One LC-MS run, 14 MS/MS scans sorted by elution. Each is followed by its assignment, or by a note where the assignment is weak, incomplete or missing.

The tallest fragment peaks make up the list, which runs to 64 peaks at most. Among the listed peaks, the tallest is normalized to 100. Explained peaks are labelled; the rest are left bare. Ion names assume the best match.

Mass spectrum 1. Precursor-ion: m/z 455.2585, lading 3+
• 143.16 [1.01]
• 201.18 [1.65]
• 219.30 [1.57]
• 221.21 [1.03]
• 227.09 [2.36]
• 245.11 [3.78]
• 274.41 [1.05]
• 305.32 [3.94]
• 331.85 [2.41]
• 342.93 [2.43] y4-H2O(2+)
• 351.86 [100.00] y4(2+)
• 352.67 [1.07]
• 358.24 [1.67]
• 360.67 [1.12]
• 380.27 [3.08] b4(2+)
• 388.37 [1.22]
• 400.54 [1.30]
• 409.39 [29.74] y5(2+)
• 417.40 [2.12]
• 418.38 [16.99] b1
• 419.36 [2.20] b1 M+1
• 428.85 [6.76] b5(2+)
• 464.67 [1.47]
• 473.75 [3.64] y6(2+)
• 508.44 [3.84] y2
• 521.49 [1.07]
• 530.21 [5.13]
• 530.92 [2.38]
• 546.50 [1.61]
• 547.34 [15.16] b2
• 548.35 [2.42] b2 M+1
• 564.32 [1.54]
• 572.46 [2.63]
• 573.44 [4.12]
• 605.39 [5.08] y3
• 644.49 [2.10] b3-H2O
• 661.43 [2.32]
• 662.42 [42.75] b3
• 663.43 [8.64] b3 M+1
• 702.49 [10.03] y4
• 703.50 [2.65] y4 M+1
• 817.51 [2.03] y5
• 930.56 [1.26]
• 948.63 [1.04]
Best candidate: [iTRAQ8plex]-LEDPD[Dehydrated]GK[iTRAQ8plex] - 90%
Modified residues: an iTRAQ 8-plex tag on the N-terminus, dehydration on D5 and an iTRAQ 8-plex tag on K7; Monoisotopic mass: 1362.7605 Da; Backbone bonds with an ion: 5 of 6

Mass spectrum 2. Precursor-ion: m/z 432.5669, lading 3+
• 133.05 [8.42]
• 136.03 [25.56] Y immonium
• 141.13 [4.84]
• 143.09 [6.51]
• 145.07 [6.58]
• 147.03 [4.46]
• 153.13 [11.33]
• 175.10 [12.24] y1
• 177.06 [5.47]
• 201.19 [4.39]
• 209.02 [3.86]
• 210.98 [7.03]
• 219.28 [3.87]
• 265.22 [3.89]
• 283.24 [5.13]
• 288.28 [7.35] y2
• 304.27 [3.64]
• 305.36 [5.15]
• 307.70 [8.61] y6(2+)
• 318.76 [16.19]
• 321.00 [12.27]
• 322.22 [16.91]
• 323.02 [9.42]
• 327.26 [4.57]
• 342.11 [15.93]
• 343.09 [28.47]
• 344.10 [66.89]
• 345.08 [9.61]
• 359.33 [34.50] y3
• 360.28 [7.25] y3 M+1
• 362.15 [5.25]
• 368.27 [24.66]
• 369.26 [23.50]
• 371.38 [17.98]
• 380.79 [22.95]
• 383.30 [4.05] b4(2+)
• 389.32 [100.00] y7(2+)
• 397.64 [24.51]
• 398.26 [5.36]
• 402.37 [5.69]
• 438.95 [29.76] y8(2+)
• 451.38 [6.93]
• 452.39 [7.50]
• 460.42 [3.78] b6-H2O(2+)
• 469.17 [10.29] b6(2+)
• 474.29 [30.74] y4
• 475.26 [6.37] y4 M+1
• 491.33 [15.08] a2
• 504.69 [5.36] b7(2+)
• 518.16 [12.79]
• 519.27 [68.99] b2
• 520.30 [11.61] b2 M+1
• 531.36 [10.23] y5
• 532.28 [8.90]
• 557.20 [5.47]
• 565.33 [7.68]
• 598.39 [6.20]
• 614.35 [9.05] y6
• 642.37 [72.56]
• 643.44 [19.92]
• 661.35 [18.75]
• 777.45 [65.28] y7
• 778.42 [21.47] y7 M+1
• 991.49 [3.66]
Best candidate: [iTRAQ8plex]-DVYT[Dehydrated]GDALR - 90%
Modified residues: an iTRAQ 8-plex tag on the N-terminus and dehydration on T4; Monoisotopic mass: 1294.6824 Da; Backbone bonds with an ion: 8 of 8

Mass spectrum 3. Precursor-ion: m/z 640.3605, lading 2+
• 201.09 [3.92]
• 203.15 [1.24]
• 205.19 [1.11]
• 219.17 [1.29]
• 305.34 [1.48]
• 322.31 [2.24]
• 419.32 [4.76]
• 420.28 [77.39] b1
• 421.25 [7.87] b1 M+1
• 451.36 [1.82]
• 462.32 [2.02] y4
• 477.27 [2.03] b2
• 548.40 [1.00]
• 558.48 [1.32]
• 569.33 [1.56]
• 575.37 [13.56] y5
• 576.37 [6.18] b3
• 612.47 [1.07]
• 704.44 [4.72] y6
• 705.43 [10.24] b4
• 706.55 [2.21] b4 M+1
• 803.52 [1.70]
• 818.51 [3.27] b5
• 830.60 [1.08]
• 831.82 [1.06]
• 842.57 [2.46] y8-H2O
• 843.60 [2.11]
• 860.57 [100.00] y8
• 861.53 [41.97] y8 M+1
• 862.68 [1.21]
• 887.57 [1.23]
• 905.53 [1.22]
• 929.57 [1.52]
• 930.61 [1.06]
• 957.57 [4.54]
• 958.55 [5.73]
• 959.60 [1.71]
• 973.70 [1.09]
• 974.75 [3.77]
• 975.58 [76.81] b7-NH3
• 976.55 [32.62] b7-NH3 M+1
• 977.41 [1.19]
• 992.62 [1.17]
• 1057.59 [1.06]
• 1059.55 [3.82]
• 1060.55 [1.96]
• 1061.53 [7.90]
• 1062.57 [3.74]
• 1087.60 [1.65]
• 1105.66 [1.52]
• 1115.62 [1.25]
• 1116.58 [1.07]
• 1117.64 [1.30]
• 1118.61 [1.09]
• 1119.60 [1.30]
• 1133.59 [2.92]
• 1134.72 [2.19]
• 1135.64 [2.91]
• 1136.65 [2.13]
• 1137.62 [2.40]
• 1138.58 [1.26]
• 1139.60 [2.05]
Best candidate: [iTRAQ8plex]-N[Deamidated]GVELSSLR - 99%
Modified residues: an iTRAQ 8-plex tag on the N-terminus and deamidation on N1; Monoisotopic mass: 1278.7086 Da; Backbone bonds with an ion: 5 of 8

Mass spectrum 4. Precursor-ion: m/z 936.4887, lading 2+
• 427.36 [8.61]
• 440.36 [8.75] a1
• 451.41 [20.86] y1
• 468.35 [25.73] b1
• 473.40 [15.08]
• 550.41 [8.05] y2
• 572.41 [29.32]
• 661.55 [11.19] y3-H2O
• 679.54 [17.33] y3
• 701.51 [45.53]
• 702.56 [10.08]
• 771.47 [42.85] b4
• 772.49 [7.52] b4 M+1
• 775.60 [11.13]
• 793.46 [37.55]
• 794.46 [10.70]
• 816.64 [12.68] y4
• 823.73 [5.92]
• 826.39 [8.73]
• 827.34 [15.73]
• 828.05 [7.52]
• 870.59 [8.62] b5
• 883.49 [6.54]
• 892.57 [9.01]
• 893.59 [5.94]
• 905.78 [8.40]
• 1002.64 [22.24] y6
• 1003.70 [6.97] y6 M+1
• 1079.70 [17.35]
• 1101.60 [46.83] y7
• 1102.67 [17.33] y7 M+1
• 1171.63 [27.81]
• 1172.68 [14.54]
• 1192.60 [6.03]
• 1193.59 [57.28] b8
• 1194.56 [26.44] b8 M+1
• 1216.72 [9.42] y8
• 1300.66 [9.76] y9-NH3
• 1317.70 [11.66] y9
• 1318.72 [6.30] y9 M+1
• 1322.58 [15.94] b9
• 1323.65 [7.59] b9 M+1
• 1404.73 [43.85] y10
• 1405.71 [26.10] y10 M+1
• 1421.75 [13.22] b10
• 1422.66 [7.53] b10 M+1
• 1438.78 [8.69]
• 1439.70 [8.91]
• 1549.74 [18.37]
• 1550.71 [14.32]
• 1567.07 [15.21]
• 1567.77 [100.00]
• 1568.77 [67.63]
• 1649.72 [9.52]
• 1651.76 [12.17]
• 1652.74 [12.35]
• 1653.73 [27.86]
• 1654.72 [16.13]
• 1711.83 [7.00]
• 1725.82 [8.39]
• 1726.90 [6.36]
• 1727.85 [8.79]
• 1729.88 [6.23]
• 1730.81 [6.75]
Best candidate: [iTRAQ8plex]-YSTDVSVDEVK[iTRAQ8plex] with a sodium ion in place of a proton (+21.982 Da) (unlocalised) - 90%

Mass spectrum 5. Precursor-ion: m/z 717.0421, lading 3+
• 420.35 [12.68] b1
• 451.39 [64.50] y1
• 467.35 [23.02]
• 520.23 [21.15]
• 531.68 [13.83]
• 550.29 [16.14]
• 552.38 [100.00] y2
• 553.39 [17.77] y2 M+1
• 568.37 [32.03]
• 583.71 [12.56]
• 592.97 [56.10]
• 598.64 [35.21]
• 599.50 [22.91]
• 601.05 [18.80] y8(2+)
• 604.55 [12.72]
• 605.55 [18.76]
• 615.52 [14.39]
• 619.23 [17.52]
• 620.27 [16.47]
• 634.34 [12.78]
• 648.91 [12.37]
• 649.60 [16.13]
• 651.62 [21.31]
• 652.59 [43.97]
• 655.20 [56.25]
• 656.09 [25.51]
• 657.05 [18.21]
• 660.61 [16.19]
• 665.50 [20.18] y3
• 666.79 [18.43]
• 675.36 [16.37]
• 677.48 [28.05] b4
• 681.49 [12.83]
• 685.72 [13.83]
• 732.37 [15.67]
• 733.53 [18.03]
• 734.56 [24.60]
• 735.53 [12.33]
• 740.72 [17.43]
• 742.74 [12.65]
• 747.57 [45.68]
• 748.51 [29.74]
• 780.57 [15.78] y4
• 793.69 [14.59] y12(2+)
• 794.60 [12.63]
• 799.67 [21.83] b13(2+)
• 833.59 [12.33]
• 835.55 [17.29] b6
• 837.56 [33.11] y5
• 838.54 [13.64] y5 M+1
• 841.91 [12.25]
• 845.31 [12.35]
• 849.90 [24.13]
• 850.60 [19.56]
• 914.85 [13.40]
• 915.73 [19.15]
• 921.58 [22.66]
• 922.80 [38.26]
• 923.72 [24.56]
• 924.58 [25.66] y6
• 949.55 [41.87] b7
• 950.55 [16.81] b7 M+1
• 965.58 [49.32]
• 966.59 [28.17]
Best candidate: [iTRAQ8plex]-DGSLASNP[Oxidation]YSGDLTK[iTRAQ8plex] - 65%

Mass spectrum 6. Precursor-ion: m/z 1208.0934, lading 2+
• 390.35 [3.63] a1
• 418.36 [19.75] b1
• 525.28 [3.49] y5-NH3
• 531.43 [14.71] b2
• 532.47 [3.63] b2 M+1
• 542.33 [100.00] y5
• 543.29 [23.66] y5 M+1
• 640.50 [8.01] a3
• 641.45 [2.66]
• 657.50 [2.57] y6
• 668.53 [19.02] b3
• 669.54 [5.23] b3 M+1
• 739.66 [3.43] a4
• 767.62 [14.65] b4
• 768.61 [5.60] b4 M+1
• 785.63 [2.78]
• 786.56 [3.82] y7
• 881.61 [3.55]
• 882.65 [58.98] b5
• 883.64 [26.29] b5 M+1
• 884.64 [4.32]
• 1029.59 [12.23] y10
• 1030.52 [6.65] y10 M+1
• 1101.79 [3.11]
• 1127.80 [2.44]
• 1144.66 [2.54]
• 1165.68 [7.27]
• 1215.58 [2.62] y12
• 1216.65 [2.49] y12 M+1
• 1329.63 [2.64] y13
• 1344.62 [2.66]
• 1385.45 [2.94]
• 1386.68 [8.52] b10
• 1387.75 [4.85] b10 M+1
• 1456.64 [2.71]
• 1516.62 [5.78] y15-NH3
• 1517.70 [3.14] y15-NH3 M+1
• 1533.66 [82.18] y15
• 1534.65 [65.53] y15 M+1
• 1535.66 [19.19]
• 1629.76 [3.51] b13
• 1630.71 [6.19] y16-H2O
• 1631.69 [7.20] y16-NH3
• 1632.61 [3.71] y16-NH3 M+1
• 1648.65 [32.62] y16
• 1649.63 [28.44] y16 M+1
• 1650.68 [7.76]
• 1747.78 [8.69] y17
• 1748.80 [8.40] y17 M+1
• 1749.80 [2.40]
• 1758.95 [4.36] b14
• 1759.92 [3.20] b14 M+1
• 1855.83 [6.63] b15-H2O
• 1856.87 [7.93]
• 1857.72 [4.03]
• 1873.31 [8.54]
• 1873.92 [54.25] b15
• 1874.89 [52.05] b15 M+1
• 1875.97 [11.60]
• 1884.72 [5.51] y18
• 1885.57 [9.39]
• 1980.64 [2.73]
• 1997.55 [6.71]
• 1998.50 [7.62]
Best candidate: [iTRAQ8plex]-ILHVN[Deamidated]GFNGEGGEEDPQAAR - 98%
Modified residues: an iTRAQ 8-plex tag on the N-terminus and deamidation on N5; Monoisotopic mass: 2414.1769 Da; Backbone bonds with an ion: 11 of 19

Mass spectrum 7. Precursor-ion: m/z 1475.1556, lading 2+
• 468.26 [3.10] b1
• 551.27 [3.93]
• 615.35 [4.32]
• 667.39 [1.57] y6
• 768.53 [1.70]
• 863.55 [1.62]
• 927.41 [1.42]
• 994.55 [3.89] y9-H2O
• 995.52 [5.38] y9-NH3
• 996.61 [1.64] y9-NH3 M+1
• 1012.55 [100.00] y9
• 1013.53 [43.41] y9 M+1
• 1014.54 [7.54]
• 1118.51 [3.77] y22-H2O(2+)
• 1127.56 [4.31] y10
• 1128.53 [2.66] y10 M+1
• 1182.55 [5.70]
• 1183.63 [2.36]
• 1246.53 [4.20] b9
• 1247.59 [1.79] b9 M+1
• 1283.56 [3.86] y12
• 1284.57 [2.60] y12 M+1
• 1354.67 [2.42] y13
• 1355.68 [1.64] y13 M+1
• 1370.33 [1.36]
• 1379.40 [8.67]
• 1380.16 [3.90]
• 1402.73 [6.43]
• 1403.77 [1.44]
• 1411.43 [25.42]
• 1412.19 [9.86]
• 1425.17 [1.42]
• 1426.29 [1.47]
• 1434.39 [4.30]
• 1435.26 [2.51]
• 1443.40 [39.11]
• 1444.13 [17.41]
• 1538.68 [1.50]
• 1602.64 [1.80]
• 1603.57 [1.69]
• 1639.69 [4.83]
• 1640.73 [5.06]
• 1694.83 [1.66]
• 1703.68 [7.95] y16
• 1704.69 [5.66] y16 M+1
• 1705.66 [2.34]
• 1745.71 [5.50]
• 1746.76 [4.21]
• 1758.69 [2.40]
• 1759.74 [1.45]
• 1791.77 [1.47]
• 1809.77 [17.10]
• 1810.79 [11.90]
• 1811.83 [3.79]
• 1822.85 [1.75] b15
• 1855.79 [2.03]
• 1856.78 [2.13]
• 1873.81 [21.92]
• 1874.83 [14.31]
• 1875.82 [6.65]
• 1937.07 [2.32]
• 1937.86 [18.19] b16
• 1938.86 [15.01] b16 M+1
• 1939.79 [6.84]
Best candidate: [iTRAQ8plex]-YMPGSAGM[Dioxidation]DTTM[Oxidation]AGVDPFTGNSAYR - 40%

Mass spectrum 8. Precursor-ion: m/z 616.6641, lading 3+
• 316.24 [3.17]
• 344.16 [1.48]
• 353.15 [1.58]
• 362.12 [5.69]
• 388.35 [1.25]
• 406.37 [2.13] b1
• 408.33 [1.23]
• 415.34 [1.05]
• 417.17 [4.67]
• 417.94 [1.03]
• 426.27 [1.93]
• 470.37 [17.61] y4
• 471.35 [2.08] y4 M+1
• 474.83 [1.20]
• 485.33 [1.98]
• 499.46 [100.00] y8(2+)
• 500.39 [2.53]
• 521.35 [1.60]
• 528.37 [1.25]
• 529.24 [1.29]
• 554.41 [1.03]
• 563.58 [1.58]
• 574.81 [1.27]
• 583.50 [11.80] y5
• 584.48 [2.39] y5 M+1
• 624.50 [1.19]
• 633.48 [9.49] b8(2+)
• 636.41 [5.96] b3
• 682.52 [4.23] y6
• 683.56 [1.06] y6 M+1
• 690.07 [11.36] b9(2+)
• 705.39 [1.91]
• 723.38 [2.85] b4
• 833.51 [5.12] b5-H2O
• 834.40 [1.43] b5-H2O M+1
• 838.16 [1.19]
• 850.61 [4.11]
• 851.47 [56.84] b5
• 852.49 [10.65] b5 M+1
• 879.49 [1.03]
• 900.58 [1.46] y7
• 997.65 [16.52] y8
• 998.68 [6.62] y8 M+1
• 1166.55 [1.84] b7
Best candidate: [iTRAQ8plex]-TDDSQPW[Dioxidation]VLPVVR - 90%
Modified residues: an iTRAQ 8-plex tag on the N-terminus and dioxidation on W7; Monoisotopic mass: 1846.9732 Da; Backbone bonds with an ion: 8 of 12

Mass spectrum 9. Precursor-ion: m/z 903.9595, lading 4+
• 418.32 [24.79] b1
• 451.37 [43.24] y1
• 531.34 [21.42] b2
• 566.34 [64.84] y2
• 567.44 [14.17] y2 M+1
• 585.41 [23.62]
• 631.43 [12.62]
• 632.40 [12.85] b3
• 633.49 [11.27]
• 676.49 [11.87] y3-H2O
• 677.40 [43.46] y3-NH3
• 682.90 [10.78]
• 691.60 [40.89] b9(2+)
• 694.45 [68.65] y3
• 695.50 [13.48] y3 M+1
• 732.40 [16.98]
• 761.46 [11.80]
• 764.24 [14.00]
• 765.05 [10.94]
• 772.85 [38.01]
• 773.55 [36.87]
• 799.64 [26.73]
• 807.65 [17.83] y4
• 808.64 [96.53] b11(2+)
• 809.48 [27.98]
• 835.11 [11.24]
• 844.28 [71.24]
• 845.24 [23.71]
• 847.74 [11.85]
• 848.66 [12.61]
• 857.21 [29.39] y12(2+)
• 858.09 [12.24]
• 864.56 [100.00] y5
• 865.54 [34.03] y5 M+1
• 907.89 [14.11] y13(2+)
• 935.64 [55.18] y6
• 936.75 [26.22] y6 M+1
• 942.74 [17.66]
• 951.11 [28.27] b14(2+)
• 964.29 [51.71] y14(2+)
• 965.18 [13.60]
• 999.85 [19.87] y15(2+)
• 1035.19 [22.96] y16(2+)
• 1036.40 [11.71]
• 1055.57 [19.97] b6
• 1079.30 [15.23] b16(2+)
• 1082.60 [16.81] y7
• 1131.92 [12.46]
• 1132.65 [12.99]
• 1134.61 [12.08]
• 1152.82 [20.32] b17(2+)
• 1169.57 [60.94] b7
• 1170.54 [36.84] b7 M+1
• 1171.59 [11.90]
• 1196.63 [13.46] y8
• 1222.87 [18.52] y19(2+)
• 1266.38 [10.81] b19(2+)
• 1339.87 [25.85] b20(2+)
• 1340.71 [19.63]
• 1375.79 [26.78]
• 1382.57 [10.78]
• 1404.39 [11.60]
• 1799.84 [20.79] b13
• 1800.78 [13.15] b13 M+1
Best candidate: [iTRAQ8plex]-LLTM[Dioxidation]EMNPDYAAITQQM[Oxidation]LNFAGLQDK[iTRAQ8plex] - 65% / [iTRAQ8plex]-LLTMEM[Dioxidation]NPDYAAITQQM[Oxidation]LNFAGLQDK[iTRAQ8plex] - 20%

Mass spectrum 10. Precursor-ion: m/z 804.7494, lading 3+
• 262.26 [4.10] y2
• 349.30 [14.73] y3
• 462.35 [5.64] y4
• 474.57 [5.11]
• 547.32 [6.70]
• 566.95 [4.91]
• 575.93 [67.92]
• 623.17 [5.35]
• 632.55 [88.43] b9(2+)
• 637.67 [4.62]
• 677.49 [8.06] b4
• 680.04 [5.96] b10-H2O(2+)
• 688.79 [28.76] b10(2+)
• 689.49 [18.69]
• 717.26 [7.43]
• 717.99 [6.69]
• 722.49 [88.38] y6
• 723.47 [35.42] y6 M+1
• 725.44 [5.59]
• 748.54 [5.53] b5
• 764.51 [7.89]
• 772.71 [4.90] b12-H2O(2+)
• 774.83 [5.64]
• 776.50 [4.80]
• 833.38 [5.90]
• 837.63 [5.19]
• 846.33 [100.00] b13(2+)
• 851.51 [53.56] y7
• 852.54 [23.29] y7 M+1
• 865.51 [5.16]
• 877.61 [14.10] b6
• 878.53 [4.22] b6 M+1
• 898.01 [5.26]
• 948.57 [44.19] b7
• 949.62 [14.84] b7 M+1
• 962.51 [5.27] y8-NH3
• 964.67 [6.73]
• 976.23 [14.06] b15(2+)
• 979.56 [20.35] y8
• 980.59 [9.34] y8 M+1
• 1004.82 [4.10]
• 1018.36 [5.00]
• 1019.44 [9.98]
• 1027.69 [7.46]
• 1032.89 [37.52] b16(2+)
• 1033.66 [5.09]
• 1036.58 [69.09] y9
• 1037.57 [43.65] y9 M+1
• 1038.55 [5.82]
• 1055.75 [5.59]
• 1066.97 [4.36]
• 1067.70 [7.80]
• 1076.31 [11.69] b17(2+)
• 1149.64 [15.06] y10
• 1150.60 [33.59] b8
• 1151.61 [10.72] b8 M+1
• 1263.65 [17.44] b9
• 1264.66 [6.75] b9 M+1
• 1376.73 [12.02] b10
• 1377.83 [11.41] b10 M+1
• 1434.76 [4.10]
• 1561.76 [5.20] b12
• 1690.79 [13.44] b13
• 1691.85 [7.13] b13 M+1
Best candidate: [iTRAQ8plex]-DASVAEAW[Oxidation]LLGQEPYLSSR - 75%

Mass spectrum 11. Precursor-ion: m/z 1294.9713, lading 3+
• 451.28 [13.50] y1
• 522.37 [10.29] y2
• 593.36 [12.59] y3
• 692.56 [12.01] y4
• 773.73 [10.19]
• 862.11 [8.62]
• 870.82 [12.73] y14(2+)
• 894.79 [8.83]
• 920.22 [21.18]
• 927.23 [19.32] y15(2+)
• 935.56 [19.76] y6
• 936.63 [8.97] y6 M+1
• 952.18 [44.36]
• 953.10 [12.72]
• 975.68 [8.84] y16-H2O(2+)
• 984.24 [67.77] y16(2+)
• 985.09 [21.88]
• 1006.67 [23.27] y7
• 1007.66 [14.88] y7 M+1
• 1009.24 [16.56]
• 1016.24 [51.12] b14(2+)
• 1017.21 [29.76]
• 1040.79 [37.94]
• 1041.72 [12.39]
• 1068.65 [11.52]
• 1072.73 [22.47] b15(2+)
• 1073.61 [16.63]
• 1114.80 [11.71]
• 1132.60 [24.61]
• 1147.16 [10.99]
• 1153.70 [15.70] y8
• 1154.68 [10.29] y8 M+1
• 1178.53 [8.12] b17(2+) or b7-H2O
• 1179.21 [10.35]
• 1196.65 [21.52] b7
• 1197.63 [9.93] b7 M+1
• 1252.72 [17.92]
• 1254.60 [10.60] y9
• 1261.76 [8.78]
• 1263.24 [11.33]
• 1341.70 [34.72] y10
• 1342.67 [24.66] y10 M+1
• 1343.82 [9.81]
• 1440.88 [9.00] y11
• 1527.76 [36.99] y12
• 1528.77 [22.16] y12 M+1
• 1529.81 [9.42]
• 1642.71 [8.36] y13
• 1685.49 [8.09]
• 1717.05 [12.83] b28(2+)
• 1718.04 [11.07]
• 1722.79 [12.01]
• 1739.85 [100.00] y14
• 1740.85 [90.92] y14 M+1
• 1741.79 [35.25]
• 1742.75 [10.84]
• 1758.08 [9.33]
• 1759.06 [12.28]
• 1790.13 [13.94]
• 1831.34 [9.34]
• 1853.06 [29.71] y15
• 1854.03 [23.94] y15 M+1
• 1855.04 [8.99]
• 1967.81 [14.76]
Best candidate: [iTRAQ8plex]-LMNRVM[Dioxidation]DESM[Oxidation]NLEDIPDSVSTFANEVAAK[iTRAQ8plex] - 50% / [iTRAQ8plex]-LM[Oxidation]NRVMDESM[Dioxidation]NLEDIPDSVSTFANEVAAK[iTRAQ8plex] - 20% / [iTRAQ8plex]-LM[Oxidation]NRVM[Dioxidation]DESMNLEDIPDSVSTFANEVAAK[iTRAQ8plex] - 15%

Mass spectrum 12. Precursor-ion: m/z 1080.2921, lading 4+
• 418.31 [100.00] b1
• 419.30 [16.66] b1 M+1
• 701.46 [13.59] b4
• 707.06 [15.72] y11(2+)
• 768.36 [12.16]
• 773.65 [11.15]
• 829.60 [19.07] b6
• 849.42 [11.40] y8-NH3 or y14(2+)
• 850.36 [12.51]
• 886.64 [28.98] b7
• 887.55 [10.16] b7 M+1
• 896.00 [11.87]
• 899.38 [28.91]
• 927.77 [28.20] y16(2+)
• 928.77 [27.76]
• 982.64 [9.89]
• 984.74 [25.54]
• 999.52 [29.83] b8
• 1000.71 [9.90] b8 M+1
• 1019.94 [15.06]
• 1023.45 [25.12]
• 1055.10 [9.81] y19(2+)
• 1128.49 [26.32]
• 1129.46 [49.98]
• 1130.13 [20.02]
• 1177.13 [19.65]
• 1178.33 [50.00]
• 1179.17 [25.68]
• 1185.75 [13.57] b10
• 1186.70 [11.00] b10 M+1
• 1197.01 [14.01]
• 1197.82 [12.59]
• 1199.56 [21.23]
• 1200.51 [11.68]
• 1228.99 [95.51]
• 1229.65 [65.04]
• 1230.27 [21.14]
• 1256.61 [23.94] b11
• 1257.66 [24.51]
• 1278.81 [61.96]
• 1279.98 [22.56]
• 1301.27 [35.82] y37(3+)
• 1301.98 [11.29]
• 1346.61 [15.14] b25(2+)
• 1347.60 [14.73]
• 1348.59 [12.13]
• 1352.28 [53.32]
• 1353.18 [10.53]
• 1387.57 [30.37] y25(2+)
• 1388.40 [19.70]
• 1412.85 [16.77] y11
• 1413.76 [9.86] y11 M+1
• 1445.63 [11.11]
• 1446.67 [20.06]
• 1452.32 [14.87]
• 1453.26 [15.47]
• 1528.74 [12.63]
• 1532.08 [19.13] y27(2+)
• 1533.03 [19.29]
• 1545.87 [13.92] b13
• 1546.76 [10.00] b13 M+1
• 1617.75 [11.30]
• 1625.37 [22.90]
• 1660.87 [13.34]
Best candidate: [iTRAQ8plex]-LPGEGAGLADAC[Carbamidomethyl]EAMVTVM[Dioxidation]AALGVAVDGGK[iTRAQ8plex]DSLSM[Oxidation]AAR - 20% / [iTRAQ8plex]-LPGEGAGLADAC[Carbamidomethyl]EAM[Dioxidation]VTVMAALGVAVDGGK[iTRAQ8plex]DSLSM[Oxidation]AAR - 15%

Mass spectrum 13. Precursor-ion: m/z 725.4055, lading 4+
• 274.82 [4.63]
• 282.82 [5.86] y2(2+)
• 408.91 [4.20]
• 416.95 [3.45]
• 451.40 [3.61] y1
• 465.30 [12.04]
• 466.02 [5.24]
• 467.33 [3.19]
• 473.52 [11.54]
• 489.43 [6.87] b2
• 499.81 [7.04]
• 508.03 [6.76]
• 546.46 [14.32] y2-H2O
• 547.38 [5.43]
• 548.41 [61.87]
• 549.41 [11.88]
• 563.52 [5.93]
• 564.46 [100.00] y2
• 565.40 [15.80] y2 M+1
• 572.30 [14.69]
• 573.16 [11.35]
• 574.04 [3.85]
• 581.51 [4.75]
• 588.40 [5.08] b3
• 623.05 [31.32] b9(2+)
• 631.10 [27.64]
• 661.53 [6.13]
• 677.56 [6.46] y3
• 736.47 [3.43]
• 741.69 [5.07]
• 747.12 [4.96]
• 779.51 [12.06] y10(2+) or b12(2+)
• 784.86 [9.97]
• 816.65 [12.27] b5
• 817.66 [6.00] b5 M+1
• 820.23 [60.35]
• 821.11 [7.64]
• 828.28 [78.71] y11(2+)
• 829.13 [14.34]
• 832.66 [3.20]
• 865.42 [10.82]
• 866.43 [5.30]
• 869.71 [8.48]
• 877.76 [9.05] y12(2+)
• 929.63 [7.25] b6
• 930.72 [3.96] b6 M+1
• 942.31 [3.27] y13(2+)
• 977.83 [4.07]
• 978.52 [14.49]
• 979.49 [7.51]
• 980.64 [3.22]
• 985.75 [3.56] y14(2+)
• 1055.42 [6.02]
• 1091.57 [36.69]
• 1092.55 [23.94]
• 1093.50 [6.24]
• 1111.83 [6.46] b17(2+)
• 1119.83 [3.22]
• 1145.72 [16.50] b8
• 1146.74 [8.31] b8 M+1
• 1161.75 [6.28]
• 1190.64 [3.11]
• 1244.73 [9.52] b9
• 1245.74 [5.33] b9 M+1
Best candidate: [iTRAQ8plex]-ALVDILSEVPESM[Oxidation]FQEILP[Oxidation]K[iTRAQ8plex] - 65% / [iTRAQ8plex]-ALVDILSEVP[Oxidation]ESM[Oxidation]FQEILPK[iTRAQ8plex] - 5%

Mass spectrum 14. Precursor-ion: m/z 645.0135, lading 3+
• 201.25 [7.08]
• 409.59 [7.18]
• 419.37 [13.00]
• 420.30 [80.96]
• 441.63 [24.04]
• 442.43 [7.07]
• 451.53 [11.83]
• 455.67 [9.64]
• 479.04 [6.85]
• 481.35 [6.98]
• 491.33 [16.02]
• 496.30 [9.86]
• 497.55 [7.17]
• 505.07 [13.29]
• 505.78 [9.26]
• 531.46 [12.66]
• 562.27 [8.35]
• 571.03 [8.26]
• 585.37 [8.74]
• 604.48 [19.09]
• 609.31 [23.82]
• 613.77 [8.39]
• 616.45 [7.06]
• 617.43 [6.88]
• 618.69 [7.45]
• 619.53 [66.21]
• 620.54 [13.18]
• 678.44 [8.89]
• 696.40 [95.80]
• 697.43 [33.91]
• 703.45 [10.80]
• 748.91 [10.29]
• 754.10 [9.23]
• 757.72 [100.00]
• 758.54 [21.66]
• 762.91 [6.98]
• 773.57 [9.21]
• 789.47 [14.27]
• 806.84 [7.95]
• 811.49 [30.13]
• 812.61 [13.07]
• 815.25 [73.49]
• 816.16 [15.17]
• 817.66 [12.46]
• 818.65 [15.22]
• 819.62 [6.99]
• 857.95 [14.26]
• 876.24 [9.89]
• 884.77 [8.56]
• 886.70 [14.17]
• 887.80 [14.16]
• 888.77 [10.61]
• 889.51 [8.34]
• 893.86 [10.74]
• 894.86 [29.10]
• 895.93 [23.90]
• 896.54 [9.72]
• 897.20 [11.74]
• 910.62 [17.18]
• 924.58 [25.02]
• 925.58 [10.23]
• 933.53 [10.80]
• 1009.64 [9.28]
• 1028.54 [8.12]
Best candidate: unknown

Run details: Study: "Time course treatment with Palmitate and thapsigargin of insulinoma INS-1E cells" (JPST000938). Sample species: Rattus rattus. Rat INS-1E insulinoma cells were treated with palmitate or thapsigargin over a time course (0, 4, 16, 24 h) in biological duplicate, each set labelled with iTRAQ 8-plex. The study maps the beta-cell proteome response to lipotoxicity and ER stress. Conditions of this sample: material: INS-1E insulinoma cells; strain: INS-1E. Digestion: trypsin. Acquisition details: instrument LTQ Orbitrap Velos, fragmentation CID. Fragments were measured at unit resolution, so match them within 0.5 m/z.